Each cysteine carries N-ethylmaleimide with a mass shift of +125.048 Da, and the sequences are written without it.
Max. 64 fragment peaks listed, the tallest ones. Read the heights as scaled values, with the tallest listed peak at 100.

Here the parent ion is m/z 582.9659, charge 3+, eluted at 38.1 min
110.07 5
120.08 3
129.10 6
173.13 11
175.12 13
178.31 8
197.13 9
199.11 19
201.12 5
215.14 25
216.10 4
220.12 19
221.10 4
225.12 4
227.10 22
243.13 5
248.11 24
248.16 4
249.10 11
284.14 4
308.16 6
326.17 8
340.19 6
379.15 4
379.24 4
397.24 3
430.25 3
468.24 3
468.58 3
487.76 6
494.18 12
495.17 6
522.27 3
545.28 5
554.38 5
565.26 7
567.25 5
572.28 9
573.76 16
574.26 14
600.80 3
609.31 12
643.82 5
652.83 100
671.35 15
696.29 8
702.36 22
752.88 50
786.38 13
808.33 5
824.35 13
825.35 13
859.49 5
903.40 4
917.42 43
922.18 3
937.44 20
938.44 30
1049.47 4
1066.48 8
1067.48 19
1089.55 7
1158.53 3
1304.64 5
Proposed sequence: EITVSQDDGIREGVTK (confidence 99%)
Precursor mass error: -2.1 ppm; Share of listed intensity explained: 37%; Bonds covered: 8 of 15; Order not shown by the fragments: E1-I2, G9-V14, T15-K16
Identified fragments: 129.10 = y1-H2O | 215.14 = a2 | 225.12 = b2-H2O | 243.13 = b2 | 248.16 = y2 | 326.17 = b3-H2O | 430.25 = y8^2 | 487.76 = y9^2 | 545.28 = y10^2 | 600.80 = y11-NH3^2 | 609.31 = y11^2 | 643.82 = y12-H2O^2 | 652.83 = y12^2 | 702.36 = y13^2 | 752.88 = y14^2 | 859.49 = y8 | 1089.55 = y10 | 1304.64 = y12

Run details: The study's record names Yarrowia lipolytica and Rhodotorula toruloides. Sample conditions: strain: IFO0880; material: cells; method: label-free data-dependent acquisition, Orbitrap Fusion Lumos. The sample was digested using trypsin. Dissociation method: HCD.